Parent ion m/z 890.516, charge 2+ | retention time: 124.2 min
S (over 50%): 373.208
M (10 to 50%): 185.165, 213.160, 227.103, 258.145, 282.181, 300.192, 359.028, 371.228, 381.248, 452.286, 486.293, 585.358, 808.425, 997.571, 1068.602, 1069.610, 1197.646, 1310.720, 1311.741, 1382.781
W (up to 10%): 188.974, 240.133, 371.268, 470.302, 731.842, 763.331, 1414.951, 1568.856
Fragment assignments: 185.17 -> a2, 213.16 -> b2, 227.10 -> internal PE, 258.15 -> y2-H2O, 282.18 -> b3-H2O, 300.19 -> b3, 371.23 -> internal SVAL, 373.21 -> y3, 381.25 -> b4-H2O, 452.29 -> b5-H2O, 470.30 -> b5, 486.29 -> y4, 585.36 -> y5, 997.57 -> y10, 1068.60 -> y11, 1069.61 -> y11 iso1, 1197.65 -> y12, 1310.72 -> y13
Best candidate: IVSVALEAGANAVVIPEK
Probability correct: 0.99
Modified residues: none; Calculated mass: 1779.0142 Da; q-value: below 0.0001; Source protein: 3-dehydroquinate synthase homolog (aq_1922, O67751); Location: 15-32; Taxon: Aquifex aeolicus

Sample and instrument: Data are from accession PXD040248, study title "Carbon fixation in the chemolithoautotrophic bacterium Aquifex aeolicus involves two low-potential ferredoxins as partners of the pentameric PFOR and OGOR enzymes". Sample organism: Aquifex aeolicus. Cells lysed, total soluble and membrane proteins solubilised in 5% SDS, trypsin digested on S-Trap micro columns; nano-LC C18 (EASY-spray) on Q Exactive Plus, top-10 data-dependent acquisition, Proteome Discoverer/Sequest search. Sample details: strain: VF5; material: cells; medium: SME mineral medium with H2/CO2 and thiosulfate; time: late exponential phase; extract: soluble fraction. Digestion was done with trypsin. Fragmentation technique: HCD.